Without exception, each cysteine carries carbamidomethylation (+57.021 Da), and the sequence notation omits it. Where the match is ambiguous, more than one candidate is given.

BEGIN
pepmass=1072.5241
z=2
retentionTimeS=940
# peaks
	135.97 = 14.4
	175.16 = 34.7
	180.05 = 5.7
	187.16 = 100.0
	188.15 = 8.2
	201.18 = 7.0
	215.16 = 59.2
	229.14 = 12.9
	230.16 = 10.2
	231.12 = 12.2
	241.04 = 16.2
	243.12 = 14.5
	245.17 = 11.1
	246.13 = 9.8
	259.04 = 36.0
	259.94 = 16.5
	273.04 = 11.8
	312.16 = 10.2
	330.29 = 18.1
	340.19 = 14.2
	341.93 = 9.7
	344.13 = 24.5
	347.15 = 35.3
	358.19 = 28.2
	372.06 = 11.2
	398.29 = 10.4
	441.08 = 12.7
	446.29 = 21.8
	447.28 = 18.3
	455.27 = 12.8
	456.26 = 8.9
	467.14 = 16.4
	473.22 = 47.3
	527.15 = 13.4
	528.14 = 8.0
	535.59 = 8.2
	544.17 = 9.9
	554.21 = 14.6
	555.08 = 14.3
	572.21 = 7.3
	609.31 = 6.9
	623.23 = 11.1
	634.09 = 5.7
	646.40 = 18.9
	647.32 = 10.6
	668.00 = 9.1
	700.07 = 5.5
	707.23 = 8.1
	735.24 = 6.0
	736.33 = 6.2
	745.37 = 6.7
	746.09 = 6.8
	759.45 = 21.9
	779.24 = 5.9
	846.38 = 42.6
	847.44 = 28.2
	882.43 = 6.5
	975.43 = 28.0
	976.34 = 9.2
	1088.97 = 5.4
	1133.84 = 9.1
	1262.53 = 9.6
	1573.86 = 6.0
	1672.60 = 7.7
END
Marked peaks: 175.16 y1 +R, 246.13 y2 +A, 347.15 y3 +T, 446.29 y4 +V, 646.40 y6 +AE, 759.45 y7 +L, 846.38 y8 +S, 975.43 y9 +E, 1262.53 y12 +SSI, 215.16 b2 +TI, 344.13 b3 +E, 473.22 b4 +E, 572.21 b5 +V, 735.24 b6 +Y, 882.43 b7 +M[Oxidation], 229.14 y2-NH3, 455.27 b4-H2O, 554.21 b5-H2O, 187.16 a2, 135.97 imm Y, 647.32 y6 isotope, 847.44 y8 isotope, 976.34 y9 isotope
Proposed peptide: TIEEVYM[Oxidation]SSIESLAEVTAR
Estimated probability: 0.99
Modifications: oxidation on M7
Matched intensity: 56%
Backbone bonds with an ion: 14 of 18

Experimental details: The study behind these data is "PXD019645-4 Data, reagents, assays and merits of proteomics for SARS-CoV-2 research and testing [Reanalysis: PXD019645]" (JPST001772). The digest was prepared with trypsin. The measurements were made on Orbitrap Fusion Lumos. Fragment tolerance: 0.5 m/z.